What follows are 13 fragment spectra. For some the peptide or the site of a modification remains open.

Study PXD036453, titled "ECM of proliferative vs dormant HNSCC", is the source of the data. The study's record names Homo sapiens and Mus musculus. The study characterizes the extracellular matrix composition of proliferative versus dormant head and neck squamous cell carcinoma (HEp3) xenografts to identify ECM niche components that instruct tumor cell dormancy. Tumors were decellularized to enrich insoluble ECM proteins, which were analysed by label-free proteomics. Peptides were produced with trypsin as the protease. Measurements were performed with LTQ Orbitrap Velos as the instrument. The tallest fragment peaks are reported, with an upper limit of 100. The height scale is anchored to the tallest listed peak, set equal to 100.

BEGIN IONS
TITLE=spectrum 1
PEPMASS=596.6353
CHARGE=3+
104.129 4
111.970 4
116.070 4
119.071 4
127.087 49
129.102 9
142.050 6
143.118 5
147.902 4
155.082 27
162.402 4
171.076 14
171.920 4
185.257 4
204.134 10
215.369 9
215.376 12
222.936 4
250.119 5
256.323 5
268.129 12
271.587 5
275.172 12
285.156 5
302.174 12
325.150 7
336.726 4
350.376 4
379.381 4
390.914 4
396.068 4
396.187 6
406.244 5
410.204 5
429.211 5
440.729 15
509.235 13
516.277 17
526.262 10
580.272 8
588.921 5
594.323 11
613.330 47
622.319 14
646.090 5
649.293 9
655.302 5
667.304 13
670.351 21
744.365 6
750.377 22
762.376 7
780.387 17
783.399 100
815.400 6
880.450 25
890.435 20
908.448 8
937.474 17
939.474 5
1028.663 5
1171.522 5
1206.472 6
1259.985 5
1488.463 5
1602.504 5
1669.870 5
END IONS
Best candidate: TGPP[Oxidation]GPSGIAGPP[Oxidation]GPP[Oxidation]GAAGK (0.45); TGPPGP[Oxidation]SGIAGPP[Oxidation]GPP[Oxidation]GAAGK (0.25)
The fragments leave the site open.
Assigned peaks under the best match:
ion	m/z
internal GP-CO	127.087
y1-H2O	129.102
internal GP	155.082
internal P[Oxidation]G	171.076
y2	204.134
internal GPP[Oxidation]	268.129
y3	275.172
internal GPP[Oxidation]G	325.150
internal PP[Oxidation]GAA	410.204
y10++	440.729
internal PP[Oxidation]GPSG	509.235
y6	516.277
y7	613.330
b8-H2O	649.293
b8	667.304
y8	670.351
b9-H2O	762.376
b9	780.387
y9	783.399
y10	880.450
b11-H2O	890.435
b11	908.448
y11	937.474

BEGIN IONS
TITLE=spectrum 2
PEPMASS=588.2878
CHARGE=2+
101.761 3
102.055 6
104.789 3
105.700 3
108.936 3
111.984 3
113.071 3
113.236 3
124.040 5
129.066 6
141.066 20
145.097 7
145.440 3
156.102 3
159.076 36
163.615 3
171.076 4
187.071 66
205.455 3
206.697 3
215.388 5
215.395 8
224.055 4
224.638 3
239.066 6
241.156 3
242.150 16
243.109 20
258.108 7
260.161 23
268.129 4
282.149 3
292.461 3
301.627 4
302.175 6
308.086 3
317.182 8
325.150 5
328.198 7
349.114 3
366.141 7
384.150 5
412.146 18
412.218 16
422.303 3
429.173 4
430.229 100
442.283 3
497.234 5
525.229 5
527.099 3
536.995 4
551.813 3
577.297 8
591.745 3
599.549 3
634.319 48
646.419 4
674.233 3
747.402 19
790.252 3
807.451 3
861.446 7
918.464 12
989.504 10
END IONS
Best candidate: GEAGNIGFP[Oxidation]GP[Oxidation]K (0.75)
Assigned peaks:
ion	m/z
E immonium	102.055
internal AG	129.066
a2	159.076
internal P[Oxidation]G	171.076
b2	187.071
y2-H2O	242.150
internal AGN	243.109
b3	258.108
y2	260.161
y3	317.182
b5-NH3	412.146
y4-H2O	412.218
b5	429.173
y4	430.229
b6-NH3	525.229
y5	577.297
y6	634.319
y7	747.402
y8	861.446
y9	918.464
y10	989.504

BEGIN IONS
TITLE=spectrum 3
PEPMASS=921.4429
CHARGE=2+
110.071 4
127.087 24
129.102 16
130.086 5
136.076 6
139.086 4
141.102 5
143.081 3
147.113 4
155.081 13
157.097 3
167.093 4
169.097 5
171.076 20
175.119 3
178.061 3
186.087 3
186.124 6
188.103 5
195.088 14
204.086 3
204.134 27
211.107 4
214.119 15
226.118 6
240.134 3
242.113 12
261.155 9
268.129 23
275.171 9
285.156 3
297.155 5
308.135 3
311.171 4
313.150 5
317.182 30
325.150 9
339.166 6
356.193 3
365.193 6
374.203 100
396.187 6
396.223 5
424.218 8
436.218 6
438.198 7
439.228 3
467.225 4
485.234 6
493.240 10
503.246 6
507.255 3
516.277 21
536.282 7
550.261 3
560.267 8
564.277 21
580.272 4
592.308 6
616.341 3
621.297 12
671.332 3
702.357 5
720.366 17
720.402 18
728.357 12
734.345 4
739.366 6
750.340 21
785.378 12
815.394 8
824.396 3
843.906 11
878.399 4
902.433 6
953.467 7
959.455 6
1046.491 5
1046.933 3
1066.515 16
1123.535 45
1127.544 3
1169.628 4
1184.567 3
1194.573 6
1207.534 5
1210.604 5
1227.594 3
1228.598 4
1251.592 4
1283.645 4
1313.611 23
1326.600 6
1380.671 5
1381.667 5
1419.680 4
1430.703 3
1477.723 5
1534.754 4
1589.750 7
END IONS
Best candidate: GHP[Oxidation]GPP[Oxidation]GPP[Oxidation]GEQGLP[Oxidation]GAAGK (0.35)
Assigned peaks:
ion	m/z
H immonium	110.071
y1-H2O	129.102
y1-NH3	130.086
y1	147.113
a2	167.093
y2-H2O	186.124
b2	195.088
y2	204.134
y3	275.171
b3	308.135
y6	516.277
y16++	739.366
y18-H2O++	815.394
y18++	824.396
y13	1210.604
b14	1326.600
y15	1380.671
y15 iso1	1381.667
y16	1477.723
y17	1534.754

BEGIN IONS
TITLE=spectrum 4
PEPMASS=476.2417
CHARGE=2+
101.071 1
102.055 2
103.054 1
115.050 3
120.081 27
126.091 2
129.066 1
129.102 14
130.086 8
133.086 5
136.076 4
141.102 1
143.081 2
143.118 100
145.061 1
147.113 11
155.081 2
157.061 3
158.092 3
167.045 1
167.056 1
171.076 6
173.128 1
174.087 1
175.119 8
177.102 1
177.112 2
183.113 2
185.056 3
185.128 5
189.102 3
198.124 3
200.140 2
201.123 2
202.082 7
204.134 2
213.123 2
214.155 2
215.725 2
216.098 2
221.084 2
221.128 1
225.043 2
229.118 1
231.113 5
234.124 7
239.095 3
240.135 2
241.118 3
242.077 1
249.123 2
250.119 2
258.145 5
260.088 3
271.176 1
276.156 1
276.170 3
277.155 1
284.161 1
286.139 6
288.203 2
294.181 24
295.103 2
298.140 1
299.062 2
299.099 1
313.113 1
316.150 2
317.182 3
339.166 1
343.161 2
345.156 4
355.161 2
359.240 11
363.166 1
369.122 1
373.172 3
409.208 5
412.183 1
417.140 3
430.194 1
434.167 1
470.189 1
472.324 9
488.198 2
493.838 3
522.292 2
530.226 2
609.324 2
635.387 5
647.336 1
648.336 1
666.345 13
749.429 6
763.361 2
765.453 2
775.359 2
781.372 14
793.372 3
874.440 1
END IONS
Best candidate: [Carbamidomethyl]-IDGSLDFK (0.85)
Mods: carbamidomethylation on the N-terminus | Calculated mass: 950.4709 Da | Precursor error: -2.2 ppm | Source protein: Fibrinogen gamma chain (Fgg, Q8VCM7)
Assigned peaks:
ion	m/z
F immonium	120.081
y1-H2O	129.102
y1-NH3	130.086
a1	143.118
internal GS	145.061
y1	147.113
internal SL-CO	173.128
internal SL-H2O	183.113
internal SL	201.123
internal LD	229.118
internal DGS-H2O	242.077
a2	258.145
internal DGS	260.088
y2-H2O	276.170
y2-NH3	277.155
b2	286.139
y2	294.181
internal SLD-H2O	298.140
internal SLD	316.150
b3	343.161
internal DGSL	373.172
y3	409.208
b4-H2O	412.183
b4	430.194
y4	522.292
y5	609.324
y6-H2O	648.336
y6	666.345
y7-H2O	763.361
y7	781.372

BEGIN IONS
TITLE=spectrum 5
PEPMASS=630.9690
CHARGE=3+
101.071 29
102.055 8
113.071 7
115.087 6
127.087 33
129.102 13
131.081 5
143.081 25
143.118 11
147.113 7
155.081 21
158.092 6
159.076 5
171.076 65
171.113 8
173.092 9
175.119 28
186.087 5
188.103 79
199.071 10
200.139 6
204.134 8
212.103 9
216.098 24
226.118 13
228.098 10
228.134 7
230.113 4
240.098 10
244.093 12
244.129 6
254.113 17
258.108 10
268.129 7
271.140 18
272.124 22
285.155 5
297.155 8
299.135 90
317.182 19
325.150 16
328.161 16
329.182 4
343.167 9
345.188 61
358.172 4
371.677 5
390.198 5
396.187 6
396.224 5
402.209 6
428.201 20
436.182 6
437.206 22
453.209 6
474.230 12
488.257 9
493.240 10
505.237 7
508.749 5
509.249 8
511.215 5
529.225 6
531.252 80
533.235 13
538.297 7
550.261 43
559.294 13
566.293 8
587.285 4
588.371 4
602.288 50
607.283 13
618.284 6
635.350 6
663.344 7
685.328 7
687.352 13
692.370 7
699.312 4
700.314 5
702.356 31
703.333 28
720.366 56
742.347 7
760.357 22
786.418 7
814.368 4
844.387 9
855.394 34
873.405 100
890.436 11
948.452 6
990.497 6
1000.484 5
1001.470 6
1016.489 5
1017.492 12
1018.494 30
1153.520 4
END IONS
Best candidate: GPP[Oxidation]GPQGLP[Oxidation]GQP[Oxidation]GTAGEP[Oxidation]GR (0.70)
Assigned peaks:
ion	m/z
Q immonium	101.071
E immonium	102.055
a2	127.087
internal GT-CO	131.081
internal P[Oxidation]G-CO	143.081
internal GL-CO	143.118
b2	155.081
y1-NH3	158.092
internal GT	159.076
internal P[Oxidation]G	171.076
internal GL	171.113
internal TA	173.092
y1	175.119
internal QG	186.087
internal GTA-H2O	212.103
internal PQ	226.118
internal GTA	230.113
internal AGE-H2O	240.098
internal P[Oxidation]GT-H2O	254.113
internal AGE	258.108
b3	268.129
internal P[Oxidation]GT	272.124
a4	297.155
internal P[Oxidation]GQ	299.135
b4	325.150
y3-NH3	328.161
y7-H2O++	343.167
y3	345.188
y8-H2O++	371.677
internal P[Oxidation]GPQ	396.187
internal PQGL	396.224
y9-H2O++	428.201
y9++	437.206
internal P[Oxidation]GPQG	453.209
y4	474.230
internal PP[Oxidation]GPQ	493.240
internal P[Oxidation]GTAGE	529.225
y5	531.252
b6-NH3	533.235
b6	550.261
internal P[Oxidation]GPQGL	566.293
y6	602.288
b7	607.283
y7-H2O	685.328
a8	692.370
b8-H2O	702.356
y7	703.333
b8	720.366
y8-H2O	742.347
y8	760.357
y9-H2O	855.394
y9	873.405
b10	890.436
a11	990.497
b11-H2O	1000.484
y10	1001.470
b11	1018.494
y12-H2O	1153.520

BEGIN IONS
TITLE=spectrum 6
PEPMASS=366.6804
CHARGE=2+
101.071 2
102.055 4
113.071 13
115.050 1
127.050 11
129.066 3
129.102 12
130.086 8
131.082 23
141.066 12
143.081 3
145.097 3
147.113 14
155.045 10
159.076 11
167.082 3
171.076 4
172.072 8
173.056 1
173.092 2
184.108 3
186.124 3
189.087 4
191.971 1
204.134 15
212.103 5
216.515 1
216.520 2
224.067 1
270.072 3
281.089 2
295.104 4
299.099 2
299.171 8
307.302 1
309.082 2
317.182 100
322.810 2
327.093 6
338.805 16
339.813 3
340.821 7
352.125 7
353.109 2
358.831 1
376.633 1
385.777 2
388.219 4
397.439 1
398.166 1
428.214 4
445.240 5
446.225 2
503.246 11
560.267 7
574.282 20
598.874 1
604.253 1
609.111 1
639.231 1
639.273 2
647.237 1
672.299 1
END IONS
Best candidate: GTAGEP[Oxidation]GK (0.90)
Mods: oxidation on P6 | Calculated mass: 731.3450 Da | Precursor error: +1.7 ppm | Source protein: Collagen alpha-1(I) chain (Col1a1, P11087)
Assigned peaks:
ion	m/z
internal AG-CO	101.071
E immonium	102.055
internal AG	129.066
y1-H2O	129.102
y1-NH3	130.086
a2	131.082
b2-H2O	141.066
internal P[Oxidation]G-CO	143.081
internal TA-CO	145.097
y1	147.113
b2	159.076
internal P[Oxidation]G	171.076
internal TA	173.092
y2-H2O	186.124
y2	204.134
b3-H2O	212.103
y3-H2O	299.171
y3	317.182
b5-H2O	398.166
y4-H2O	428.214
y4	446.225
y5	503.246
y6	574.282

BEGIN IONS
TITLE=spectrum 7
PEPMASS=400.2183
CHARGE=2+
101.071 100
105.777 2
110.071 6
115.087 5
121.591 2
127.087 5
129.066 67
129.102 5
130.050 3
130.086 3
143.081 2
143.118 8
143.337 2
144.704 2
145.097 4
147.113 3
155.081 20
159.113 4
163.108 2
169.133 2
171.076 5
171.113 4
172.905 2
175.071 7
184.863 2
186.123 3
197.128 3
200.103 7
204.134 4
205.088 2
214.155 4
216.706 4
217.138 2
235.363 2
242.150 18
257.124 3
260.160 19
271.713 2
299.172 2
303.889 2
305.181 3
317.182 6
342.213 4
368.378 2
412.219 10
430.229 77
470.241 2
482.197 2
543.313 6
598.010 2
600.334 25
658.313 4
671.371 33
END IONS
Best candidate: GAAGLP[Oxidation]GP[Oxidation]K (0.75)
Assigned peaks:
ion	m/z
a2	101.071
internal AA-CO	115.087
b2	129.066
y1-H2O	129.102
y1-NH3	130.086
internal AA	143.081
internal GL-CO	143.118
y1	147.113
internal P[Oxidation]G	171.076
internal GL	171.113
b3	200.103
y2-H2O	242.150
b4	257.124
y2	260.160
y3-H2O	299.172
y3	317.182
y4-H2O	412.219
y4	430.229
y5	543.313
y6	600.334
y7	671.371

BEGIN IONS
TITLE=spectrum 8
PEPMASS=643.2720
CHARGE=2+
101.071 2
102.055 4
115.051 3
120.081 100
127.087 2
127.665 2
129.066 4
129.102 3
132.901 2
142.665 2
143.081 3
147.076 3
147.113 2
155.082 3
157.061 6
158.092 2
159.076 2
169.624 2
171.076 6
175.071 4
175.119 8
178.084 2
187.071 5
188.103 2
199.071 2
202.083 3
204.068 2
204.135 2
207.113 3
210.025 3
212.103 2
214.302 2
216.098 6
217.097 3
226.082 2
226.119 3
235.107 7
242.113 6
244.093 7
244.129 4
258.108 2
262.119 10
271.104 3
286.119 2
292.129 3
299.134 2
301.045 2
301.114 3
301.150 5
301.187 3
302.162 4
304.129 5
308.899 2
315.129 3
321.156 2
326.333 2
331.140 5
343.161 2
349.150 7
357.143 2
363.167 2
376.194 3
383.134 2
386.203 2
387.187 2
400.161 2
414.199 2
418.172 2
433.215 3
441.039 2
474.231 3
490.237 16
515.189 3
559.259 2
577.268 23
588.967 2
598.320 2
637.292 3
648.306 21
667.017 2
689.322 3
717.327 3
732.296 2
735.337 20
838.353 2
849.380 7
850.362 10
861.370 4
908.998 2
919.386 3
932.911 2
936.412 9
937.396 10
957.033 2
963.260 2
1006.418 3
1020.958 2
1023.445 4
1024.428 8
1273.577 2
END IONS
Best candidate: GGFSSN[Deamidated]SASGGGGSR (0.99)
Mods: deamidation on N6 | Calculated mass: 1284.5331 Da | Precursor error: -2.8 ppm | Source protein: Keratin, type II cytoskeletal 79 (Krt79, Q8VED5)
Assigned peaks:
ion	m/z
b2	115.051
F immonium	120.081
internal SS-CO	147.076
internal SS-H2O	157.061
y1-NH3	158.092
internal SA	159.076
internal SS	175.071
y1	175.119
internal SGG	202.083
internal FS-CO	207.113
internal ASG	216.098
internal FS-H2O	217.097
internal FS	235.107
b3	262.119
internal GFS	292.129
a4	321.156
b4-H2O	331.140
b4	349.150
y4	376.194
b5-H2O	418.172
y5	433.215
y6	490.237
y7-H2O	559.259
y7	577.268
y8	648.306
y9-H2O	717.327
y9	735.337
y10	850.362
y11-H2O	919.386
y11	937.396
y12-H2O	1006.418
y12	1024.428

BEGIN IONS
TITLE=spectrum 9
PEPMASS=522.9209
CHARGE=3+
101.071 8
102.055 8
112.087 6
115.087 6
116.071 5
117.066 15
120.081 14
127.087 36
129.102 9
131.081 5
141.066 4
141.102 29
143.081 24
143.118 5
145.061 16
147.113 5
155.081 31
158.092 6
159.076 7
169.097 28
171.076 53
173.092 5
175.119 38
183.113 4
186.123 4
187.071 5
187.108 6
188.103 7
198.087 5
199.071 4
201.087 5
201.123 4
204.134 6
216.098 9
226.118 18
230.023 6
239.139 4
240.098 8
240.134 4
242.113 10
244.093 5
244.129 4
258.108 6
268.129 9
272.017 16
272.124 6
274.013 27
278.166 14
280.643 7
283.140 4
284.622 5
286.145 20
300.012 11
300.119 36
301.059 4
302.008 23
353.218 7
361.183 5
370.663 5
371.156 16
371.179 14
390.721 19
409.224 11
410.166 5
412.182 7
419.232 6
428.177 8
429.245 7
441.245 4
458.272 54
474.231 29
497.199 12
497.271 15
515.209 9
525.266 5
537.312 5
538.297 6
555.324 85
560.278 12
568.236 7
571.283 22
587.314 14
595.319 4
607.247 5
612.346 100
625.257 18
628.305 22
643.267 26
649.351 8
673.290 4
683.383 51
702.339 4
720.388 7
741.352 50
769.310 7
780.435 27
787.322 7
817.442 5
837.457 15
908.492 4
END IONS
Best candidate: GSP[Oxidation]GEAGSAGPAGPP[Oxidation]GLR (0.40)
Assigned peaks:
ion	m/z
E immonium	102.055
R-NH3 immonium	112.087
a2	117.066
b2	145.061
y1-NH3	158.092
y1	175.119
internal AGS-H2O	198.087
internal AGS	216.098
internal AGP	226.118
b3-H2O	240.098
b3	258.108
internal GPP[Oxidation]	268.129
y5++	278.166
internal GPAG	283.140
internal P[Oxidation]GE	300.119
internal P[Oxidation]GEA	371.156
y8++	390.721
y9++	419.232
internal P[Oxidation]GEAG	428.177
y4-NH3	441.245
y4	458.272
b6-H2O	497.199
b6	515.209
y5-NH3	538.297
y5	555.324
y6-NH3	595.319
y6	612.346
y7	683.383
b10-H2O	769.310
y8	780.435
b10	787.322
y9	837.457
y10	908.492

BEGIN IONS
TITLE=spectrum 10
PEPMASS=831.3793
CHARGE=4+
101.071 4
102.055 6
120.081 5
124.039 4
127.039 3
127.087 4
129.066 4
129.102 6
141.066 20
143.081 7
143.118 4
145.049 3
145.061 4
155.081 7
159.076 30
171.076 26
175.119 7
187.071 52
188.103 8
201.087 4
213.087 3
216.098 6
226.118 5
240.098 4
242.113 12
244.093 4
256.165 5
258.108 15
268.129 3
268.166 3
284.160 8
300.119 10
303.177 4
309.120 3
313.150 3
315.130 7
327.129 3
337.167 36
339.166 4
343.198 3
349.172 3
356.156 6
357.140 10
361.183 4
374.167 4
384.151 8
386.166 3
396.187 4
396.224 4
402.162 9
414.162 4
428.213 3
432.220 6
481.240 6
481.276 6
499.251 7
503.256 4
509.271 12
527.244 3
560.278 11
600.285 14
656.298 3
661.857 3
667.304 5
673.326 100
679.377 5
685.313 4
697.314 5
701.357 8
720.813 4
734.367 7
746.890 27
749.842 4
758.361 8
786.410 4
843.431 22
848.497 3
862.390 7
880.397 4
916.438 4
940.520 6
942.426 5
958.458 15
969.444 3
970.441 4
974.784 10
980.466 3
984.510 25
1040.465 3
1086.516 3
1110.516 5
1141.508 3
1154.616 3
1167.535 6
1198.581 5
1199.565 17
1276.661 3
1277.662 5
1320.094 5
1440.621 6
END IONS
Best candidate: GEAGSP[Oxidation]GIP[Oxidation]GPKGEDGKDGSP[Oxidation]GEP[Oxidation]GANGLP[Oxidation]GAAGER (0.35)
Assigned peaks:
ion	m/z
E immonium	102.055
a2	159.076
y1	175.119
b2	187.071
internal AGS	216.098
b3-H2O	240.098
internal P[Oxidation]GA	242.113
b3	258.108
internal P[Oxidation]GP	268.129
internal P[Oxidation]GI	284.160
internal P[Oxidation]GE	300.119
internal P[Oxidation]GAA	313.150
b4	315.130
y7++	337.167
internal P[Oxidation]GAN	356.156
internal GEP[Oxidation]G	357.140
y3	361.183
a5	374.167
b5-H2O	384.151
internal P[Oxidation]GPK	396.224
b5	402.162
y4	432.220
y5	503.256
internal PKGED	527.244
y6	560.278
y7-NH3	656.298
b8-H2O	667.304
y7	673.326
b8	685.313
y8	786.410
y9	843.431
y13	1198.581

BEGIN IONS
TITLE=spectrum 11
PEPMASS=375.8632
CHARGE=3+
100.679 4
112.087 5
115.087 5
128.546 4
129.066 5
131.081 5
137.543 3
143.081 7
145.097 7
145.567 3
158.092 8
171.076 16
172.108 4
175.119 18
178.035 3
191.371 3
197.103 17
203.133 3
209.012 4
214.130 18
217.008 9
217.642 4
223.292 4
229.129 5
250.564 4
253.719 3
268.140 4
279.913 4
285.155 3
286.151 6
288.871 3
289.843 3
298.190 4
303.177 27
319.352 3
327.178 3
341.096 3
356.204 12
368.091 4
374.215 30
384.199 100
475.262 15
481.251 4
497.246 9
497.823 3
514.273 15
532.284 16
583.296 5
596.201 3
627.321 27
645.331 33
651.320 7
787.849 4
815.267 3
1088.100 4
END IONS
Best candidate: GRP[Oxidation]GPP[Oxidation]GTAGAR (0.75)
Assigned peaks:
ion	m/z
R-NH3 immonium	112.087
internal AG	129.066
internal P[Oxidation]G-CO	143.081
y1-NH3	158.092
internal P[Oxidation]G	171.076
y1	175.119
b2-NH3	197.103
b2	214.130
y2-NH3	229.129
y3-NH3	286.151
y3	303.177
b3	327.178
y4-H2O	356.204
y4	374.215
b4	384.199
y5	475.262
b5	481.251
y6-H2O	514.273
y6	532.284
y7-H2O	627.321
y7	645.331
b7	651.320

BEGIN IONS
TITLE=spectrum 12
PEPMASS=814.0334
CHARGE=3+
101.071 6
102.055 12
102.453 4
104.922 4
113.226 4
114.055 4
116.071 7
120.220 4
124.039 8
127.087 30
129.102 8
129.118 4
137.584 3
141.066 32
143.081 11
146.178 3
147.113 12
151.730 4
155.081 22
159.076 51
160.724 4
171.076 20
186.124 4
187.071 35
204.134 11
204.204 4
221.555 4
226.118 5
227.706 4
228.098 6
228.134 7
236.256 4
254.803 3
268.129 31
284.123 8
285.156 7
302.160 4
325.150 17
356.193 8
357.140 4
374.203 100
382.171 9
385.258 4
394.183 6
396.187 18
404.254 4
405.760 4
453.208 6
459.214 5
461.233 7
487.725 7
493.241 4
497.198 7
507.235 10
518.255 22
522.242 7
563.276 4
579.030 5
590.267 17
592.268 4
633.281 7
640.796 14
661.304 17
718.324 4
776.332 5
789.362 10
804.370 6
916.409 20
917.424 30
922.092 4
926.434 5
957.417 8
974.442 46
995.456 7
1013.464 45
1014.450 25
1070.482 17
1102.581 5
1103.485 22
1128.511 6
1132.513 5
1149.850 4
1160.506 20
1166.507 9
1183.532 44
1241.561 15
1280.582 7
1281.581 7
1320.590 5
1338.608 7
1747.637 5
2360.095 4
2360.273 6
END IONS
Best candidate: GEP[Oxidation]GPQGHAGAQGPP[Oxidation]GPP[Oxidation]GNNGSP[Oxidation]GGK (0.70)
Assigned peaks:
ion	m/z
Q immonium	101.071
E immonium	102.055
internal GP-CO	127.087
y1-H2O	129.102
internal P[Oxidation]G-CO	143.081
y1	147.113
internal GP	155.081
a2	159.076
internal P[Oxidation]G	171.076
y2-H2O	186.124
b2	187.071
y2	204.134
internal PQ	226.118
internal P[Oxidation]GG	228.098
internal P[Oxidation]GP	268.129
internal GPP[Oxidation]G	325.150
y4-H2O	356.193
b4	357.140
y4	374.203
internal PP[Oxidation]GN	382.171
internal QGHA	394.183
internal P[Oxidation]GPQ	396.187
internal P[Oxidation]GPQG	453.208
y5	461.233
y11++	507.235
y6	518.255
internal P[Oxidation]GPQGH	590.267
y13++	592.268
y14++	640.796
b8	776.332
y10	916.409
b11-H2O	957.417
y11-H2O	995.456
y11	1013.464
y12	1070.482
b12	1103.485
a13	1132.513
b13	1160.506
y13-NH3	1166.507
y13	1183.532
y14	1280.582
y14 iso1	1281.581
y15-NH3	1320.590

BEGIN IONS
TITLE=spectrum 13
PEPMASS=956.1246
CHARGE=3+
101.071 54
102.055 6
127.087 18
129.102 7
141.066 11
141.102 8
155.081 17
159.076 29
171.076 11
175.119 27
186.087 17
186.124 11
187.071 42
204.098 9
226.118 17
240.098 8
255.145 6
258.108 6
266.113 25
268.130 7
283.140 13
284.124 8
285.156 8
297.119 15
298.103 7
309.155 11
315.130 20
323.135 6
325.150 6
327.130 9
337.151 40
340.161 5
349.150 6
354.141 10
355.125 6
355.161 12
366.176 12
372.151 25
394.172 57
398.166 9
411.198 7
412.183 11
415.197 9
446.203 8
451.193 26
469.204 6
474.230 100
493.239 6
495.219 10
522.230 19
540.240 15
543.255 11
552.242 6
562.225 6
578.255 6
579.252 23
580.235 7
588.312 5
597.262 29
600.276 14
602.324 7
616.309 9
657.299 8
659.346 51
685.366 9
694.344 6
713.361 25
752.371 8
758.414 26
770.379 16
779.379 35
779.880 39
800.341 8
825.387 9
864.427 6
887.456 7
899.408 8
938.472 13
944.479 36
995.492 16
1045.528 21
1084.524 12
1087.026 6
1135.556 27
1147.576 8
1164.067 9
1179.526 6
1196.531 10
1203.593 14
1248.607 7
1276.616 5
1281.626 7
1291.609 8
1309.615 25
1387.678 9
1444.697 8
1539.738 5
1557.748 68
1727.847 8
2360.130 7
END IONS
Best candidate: GEQGPAGPP[Oxidation]GFQGLP[Oxidation]GPSGTTGEVGKP[Oxidation]GER (0.70)
Assigned peaks:
ion	m/z
Q immonium	101.071
E immonium	102.055
internal GP-CO	127.087
internal GP	155.081
a2	159.076
internal P[Oxidation]G	171.076
y1	175.119
internal QG	186.087
internal GK	186.124
b2	187.071
internal GPA	226.118
internal EQ-H2O	240.098
internal EQ	258.108
internal GPP[Oxidation]	268.130
internal QGP	283.140
b3-H2O	297.119
b3-NH3	298.103
b3	315.130
internal GPP[Oxidation]G	325.150
b4-H2O	354.141
b4-NH3	355.125
internal P[Oxidation]GPS	355.161
b4	372.151
internal EQGP	412.183
internal PP[Oxidation]GF	415.197
internal P[Oxidation]GFQ	446.203
b5-H2O	451.193
b5	469.204
y4	474.230
internal PAGPP[Oxidation]G	493.239
b6-H2O	522.230
b6	540.240
internal PP[Oxidation]GFQ	543.255
b7-H2O	579.252
b7-NH3	580.235
b7	597.262
internal PP[Oxidation]GFQG	600.276
y5	602.324
internal P[Oxidation]GFQGL	616.309
y6	659.346
y14++	694.344
y7	758.414
y16-H2O++	770.379
y16++	779.379
y16++ iso1	779.880
y18++	864.427
y8	887.456
y9	944.479
y10	1045.528
y22++	1087.026
y23++	1135.556
y24++	1164.067
b13	1196.531
y12	1203.593
y27++	1276.616
a14	1281.626
b14-H2O	1291.609
b14	1309.615
y14	1387.678
y15	1444.697
y16-H2O	1539.738
y16	1557.748
y18	1727.847